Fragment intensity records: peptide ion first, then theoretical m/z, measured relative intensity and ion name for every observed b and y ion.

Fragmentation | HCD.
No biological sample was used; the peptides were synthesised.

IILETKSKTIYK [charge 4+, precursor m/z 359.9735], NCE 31
mz 147.113 intens 100 = y(1),
mz 227.175 intens 33 = b(2),
mz 310.176 intens 77 = y(2),
mz 404.240 intens 8 = y(10)^3+,
mz 423.260 intens 15 = y(3),
mz 434.269 intens 23 = y(7)^2+,
mz 484.792 intens 56 = y(8)^2+,
mz 524.308 intens 21 = y(4),
mz 549.314 intens 46 = y(9)^2+,
mz 605.856 intens 69 = y(10)^2+,
mz 652.403 intens 8 = y(5),
mz 739.435 intens 59 = y(6),
mz 867.530 intens 15 = y(7),
mz 968.578 intens 15 = y(8)

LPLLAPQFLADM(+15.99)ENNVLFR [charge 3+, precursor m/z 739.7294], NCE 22
mz 175.119 intens 43 = y(1),
mz 211.144 intens 10 = b(2),
mz 322.187 intens 87 = y(2),
mz 324.228 intens 16 = b(3),
mz 381.716 intens 3 = y(6)^2+,
mz 435.271 intens 100 = y(3),
mz 437.312 intens 14 = b(4),
mz 446.238 intens 6 = y(7)^2+,
mz 508.349 intens 71 = b(5),
mz 519.755 intens 28 = y(8)^2+,
mz 534.340 intens 28 = y(4),
mz 577.269 intens 39 = y(9)^2+,
mz 605.402 intens 3 = b(6),
mz 612.788 intens 35 = y(10)^2+,
mz 648.383 intens 32 = y(5),
mz 669.330 intens 20 = y(11)^2+,
mz 733.461 intens 48 = b(7),
mz 742.864 intens 9 = y(12)^2+,
mz 762.426 intens 52 = y(6),
mz 855.419 intens 36 = y(14)^2+,
mz 880.529 intens 94 = b(8),
mz 890.938 intens 10 = y(15)^2+,
mz 891.468 intens 55 = y(7),
mz 947.480 intens 4 = y(16)^2+,
mz 993.613 intens 51 = b(9),
mz 1004.022 intens 3 = y(17)^2+,
mz 1038.504 intens 20 = y(8),
mz 1064.650 intens 36 = b(10),
mz 1153.531 intens 46 = y(9),
mz 1179.677 intens 20 = b(11),
mz 1224.568 intens 45 = y(10),
mz 1326.713 intens 4 = b(12),
mz 1337.652 intens 4 = y(11),
mz 1455.755 intens 3 = b(13)

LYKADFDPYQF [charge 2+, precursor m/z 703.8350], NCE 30
mz 166.086 intens 33 = y(1),
mz 277.155 intens 10 = b(2),
mz 294.145 intens 54 = y(2),
mz 405.250 intens 10 = b(3),
mz 427.208 intens 13 = b(7)^2+,
mz 475.735 intens 34 = b(8)^2+,
mz 476.287 intens 16 = b(4),
mz 554.261 intens 26 = y(4),
mz 557.266 intens 7 = b(9)^2+,
mz 591.314 intens 22 = b(5),
mz 738.382 intens 18 = b(6),
mz 853.409 intens 100 = b(7),
mz 950.462 intens 18 = b(8),
mz 1113.525 intens 62 = b(9),
mz 1130.515 intens 12 = y(9)

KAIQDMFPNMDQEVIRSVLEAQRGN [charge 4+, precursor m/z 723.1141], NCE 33
mz 133.061 intens 41 = y(1),
mz 190.082 intens 5 = y(2),
mz 200.139 intens 7 = b(2),
mz 273.143 intens 2 = y(5)^2+,
mz 278.658 intens 3 = b(5)^2+,
mz 313.223 intens 13 = b(3),
mz 344.178 intens 6 = b(6)^2+,
mz 346.183 intens 5 = y(3),
mz 394.206 intens 6 = y(7)^2+,
mz 417.713 intens 4 = b(7)^2+,
mz 441.282 intens 6 = b(4),
mz 466.239 intens 7 = b(8)^2+,
mz 474.242 intens 15 = y(4),
mz 523.260 intens 4 = b(9)^2+,
mz 545.279 intens 44 = y(5),
mz 556.309 intens 43 = b(5),
mz 565.307 intens 16 = y(10)^2+,
mz 588.781 intens 5 = b(10)^2+,
mz 621.849 intens 29 = y(11)^2+,
mz 671.383 intens 56 = y(12)^2+,
mz 674.322 intens 38 = y(6),
mz 686.013 intens 54 = y(18)^3+,
mz 687.349 intens 67 = b(6),
mz 735.036 intens 3 = y(19)^3+,
mz 735.905 intens 63 = y(13)^2+,
mz 787.406 intens 42 = y(7),
mz 799.934 intens 79 = y(14)^2+,
mz 834.418 intens 100 = b(7),
mz 857.448 intens 82 = y(15)^2+,
mz 886.474 intens 4 = y(8),
mz 897.439 intens 5 = y(23)^3+,
mz 922.968 intens 43 = y(16)^2+,
mz 973.506 intens 5 = y(9),
mz 979.989 intens 32 = y(17)^2+,
mz 1002.487 intens 6 = b(17)^2+,
mz 1028.516 intens 50 = y(18)^2+,
mz 1045.514 intens 19 = b(9)